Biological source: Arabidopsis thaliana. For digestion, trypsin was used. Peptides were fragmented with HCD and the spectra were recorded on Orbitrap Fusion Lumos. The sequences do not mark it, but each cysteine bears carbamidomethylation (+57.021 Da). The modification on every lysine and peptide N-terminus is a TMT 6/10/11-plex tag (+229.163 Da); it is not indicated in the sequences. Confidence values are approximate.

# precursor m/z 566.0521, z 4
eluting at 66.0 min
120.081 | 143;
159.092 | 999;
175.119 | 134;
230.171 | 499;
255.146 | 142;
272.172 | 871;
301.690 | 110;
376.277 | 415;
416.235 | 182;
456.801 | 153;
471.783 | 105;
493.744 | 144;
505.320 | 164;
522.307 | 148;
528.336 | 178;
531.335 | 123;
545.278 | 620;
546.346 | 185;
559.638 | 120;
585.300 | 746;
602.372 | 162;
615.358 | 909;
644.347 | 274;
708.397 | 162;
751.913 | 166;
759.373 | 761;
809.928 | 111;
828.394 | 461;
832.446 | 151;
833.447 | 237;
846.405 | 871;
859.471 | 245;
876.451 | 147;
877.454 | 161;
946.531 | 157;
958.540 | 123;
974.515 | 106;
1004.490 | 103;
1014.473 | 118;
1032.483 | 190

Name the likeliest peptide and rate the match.
ADEVDSWVSTKPSEPR, 99%

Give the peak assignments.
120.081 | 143 [?];
159.092 | 999 [W immonium];
175.119 | 134 [y1];
230.171 | 499 [cleaved tag];
255.146 | 142 [y2-17];
272.172 | 871 [y2];
301.690 | 110 [?];
376.277 | 415 [?];
416.235 | 182 [b2];
456.801 | 153 [?];
471.783 | 105 [y6^2+];
493.744 | 144 [?];
505.320 | 164 [?];
522.307 | 148 [y7^2+];
528.336 | 178 [int STK-18];
531.335 | 123 [?];
545.278 | 620 [b3];
546.346 | 185 [int STK];
559.638 | 120 [?];
585.300 | 746 [y5];
602.372 | 162 [?];
615.358 | 909 [y9^2+];
644.347 | 274 [b4];
708.397 | 162 [y10^2+];
751.913 | 166 [y11^2+];
759.373 | 761 [b5];
809.928 | 111 [?];
828.394 | 461 [b6-18];
832.446 | 151 [?];
833.447 | 237 [?];
846.405 | 871 [b6];
859.471 | 245 [?];
876.451 | 147 [?];
877.454 | 161 [?];
946.531 | 157 [?];
958.540 | 123 [?];
974.515 | 106 [?];
1004.490 | 103 [a7];
1014.473 | 118 [b7-18];
1032.483 | 190 [b7]

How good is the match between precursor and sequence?
The m/z should be 566.0508 in theory, so the error is +2.3 ppm.

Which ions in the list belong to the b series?
b2, b3, b4, b5, b6 and b7.

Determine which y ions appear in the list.
y1, y2, y5, y6, y7, y9, y10 and y11.

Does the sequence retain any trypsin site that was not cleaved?
No missed cleavages.